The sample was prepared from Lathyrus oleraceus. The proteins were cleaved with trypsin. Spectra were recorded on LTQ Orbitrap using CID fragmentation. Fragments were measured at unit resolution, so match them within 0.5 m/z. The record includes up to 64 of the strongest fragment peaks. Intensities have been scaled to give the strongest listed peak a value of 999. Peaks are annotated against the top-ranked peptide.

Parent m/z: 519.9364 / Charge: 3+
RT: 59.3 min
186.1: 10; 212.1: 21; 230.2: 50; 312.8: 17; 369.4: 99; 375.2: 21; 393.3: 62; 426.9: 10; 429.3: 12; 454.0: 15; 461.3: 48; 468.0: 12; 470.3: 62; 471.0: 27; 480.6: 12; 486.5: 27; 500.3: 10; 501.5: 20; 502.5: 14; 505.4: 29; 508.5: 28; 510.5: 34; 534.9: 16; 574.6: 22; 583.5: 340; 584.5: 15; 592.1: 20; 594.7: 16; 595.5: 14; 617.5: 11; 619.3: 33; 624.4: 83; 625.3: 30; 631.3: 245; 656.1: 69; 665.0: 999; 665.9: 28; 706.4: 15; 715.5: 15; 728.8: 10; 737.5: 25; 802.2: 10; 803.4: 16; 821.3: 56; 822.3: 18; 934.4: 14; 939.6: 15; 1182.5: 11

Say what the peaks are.
- 461.3: y3 +WKK
- 624.4: y4 +Y
- 737.5: y5 +I
- 369.4: y5(2+)
- 939.6: y7 +SD
- 470.3: y7(2+)
- 583.5: y9(2+) +PE
- 665.0: y10(2+) +Y
- 486.5: y11(3+) +K
- 230.2: b2 +TK
- 393.3: b3 +Y
- 619.3: b5 +PE
- 706.4: b6 +S
- 821.3: b7 +D
- 934.4: b8 +I
- 574.6: y9-18(2+)
- 656.1: y10-18(2+)
- 212.1: b2-18
- 375.2: b3-18
- 625.3: y4 13C
- 822.3: b7 13C

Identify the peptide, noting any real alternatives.
TKYPESDIYWKK
Match confidence: firm, 99%
Not ruled out: none

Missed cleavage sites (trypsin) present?
2, namely after K2 and K11.

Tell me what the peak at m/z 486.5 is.
The identity of the m/z 486.5 peak is y11(3+): the last 11 residues (KYPESDIYWKK), charge 3+.